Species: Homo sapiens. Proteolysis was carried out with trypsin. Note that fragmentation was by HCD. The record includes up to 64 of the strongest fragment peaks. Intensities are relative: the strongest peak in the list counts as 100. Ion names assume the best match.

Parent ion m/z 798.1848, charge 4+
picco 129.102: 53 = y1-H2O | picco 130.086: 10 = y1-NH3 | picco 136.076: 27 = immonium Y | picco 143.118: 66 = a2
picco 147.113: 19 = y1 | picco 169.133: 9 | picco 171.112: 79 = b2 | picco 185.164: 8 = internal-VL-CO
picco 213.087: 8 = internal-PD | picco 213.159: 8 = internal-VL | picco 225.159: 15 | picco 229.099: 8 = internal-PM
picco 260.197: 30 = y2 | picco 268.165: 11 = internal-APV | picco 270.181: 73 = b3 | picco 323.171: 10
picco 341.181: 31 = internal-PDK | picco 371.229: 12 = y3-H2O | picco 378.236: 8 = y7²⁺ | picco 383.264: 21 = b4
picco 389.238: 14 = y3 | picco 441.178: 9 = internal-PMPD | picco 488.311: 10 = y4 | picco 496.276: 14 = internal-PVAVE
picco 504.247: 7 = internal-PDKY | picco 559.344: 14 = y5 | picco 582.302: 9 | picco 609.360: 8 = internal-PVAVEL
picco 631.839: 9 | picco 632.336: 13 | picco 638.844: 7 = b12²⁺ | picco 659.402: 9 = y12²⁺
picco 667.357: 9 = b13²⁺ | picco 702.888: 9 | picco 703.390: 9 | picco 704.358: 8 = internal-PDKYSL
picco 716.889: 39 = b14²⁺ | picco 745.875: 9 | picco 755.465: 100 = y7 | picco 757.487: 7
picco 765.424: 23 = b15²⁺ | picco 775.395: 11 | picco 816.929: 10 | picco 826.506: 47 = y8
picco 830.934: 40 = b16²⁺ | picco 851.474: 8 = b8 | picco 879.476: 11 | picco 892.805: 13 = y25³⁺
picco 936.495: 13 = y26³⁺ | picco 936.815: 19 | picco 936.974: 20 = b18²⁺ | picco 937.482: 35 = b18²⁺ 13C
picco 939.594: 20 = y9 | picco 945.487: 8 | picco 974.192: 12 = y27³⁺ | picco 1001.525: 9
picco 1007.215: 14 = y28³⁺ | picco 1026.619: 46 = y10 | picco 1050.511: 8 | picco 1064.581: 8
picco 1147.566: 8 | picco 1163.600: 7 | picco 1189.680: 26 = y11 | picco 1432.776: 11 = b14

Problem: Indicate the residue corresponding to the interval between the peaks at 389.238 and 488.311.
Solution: The two peaks differ by 99.073; this matches valine (V), residue mass 99.068.

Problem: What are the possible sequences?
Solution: AVVLMSHLGRPDGVPMPDKYSLAPVAVELK (very high, 99%)

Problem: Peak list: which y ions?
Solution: y1, y2, y3, y4, y5, y7, y8, y9, y10, y11, y12, y25, y26, y27 and y28.

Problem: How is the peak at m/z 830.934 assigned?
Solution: The ion observed at m/z 830.934 is b16²⁺. It represents the first 16 residues (AVVLMSHLGRPDGVPM), charge 2+.